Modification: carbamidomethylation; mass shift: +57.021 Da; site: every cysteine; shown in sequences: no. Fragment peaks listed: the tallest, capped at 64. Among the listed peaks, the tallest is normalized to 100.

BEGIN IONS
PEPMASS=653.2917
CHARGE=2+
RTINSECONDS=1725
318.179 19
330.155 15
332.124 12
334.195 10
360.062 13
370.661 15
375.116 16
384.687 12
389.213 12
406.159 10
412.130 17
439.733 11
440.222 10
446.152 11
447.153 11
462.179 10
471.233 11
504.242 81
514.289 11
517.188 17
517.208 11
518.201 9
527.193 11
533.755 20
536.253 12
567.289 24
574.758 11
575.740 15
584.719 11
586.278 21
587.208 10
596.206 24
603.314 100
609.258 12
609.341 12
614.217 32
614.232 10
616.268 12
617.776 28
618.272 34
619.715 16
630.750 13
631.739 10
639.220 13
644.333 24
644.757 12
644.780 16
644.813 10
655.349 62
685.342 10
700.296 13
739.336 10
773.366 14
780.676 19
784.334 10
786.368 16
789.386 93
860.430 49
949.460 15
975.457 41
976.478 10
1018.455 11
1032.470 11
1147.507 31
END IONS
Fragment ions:
- 318.179: y3+ +NGK
- 389.213: y4+ +A
- 504.242: y5+ +D
- 603.314: y6+ +V
- 789.386: y7+ +W
- 860.430: y8+ +A
- 975.457: y9+ +D
- 1032.470: y10+ +G
- 1147.507: y11+ +N[Deamidated]
- 617.776: y12++ +S
- 446.152: b5+
- 517.188: b6+ +A
- 586.278: y6-NH3+
- 609.258: y12-NH3++
- 784.334: b8-H2O+
- 644.780: precursor-NH3++
- 375.116: int(SN[Deamidated]GD)
- 618.272: y12++ isotope
Putative IDs: {"ASN[Deamidated]GDAWVDANGK": "very high, 98%"}
Elemental formula: C54H80N16O22
Theoretical neutral mass: 1304.5633 Da
Explained intensity: 47%
Bonds covered: 10 of 12
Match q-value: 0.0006

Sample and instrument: The analysed material came from Adineta vaga. Protein digestion was performed with trypsin. The spectra were recorded on timsTOF Pro.